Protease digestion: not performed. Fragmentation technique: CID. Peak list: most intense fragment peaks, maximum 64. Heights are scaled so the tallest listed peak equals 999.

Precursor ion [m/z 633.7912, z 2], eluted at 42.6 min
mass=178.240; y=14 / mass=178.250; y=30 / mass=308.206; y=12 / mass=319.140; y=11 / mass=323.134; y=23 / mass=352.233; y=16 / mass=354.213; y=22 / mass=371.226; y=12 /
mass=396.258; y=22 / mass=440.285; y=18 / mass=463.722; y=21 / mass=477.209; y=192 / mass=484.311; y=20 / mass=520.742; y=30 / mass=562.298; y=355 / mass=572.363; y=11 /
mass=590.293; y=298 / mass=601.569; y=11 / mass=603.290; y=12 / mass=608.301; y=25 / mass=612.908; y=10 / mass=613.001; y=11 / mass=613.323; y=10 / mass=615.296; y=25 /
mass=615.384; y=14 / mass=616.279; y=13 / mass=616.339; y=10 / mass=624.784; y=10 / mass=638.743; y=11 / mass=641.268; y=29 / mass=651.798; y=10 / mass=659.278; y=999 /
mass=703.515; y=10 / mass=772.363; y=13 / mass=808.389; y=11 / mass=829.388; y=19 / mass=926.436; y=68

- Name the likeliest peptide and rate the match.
  EPNPGIPGADHY (0.99)

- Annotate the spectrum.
  659.278: y(6) | 590.293: b(6)-H2O | 477.209: b(5)-H2O | 926.436: y(9) | 520.742: y(10) 2+ | 641.268: y(6)-H2O | 608.301: b(6) | 323.134: b(3)-H2O | 463.722: y(9) 2+ | 829.388: y(8) | 772.363: y(7) | 319.140: y(2) | 624.784: parent-H2O 2+

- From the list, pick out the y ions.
  y2, y6, y7, y8, y9 and y10.

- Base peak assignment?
  Peak m/z 659.278 -> y(6): the last 6 residues (PGADHY), charge 1+.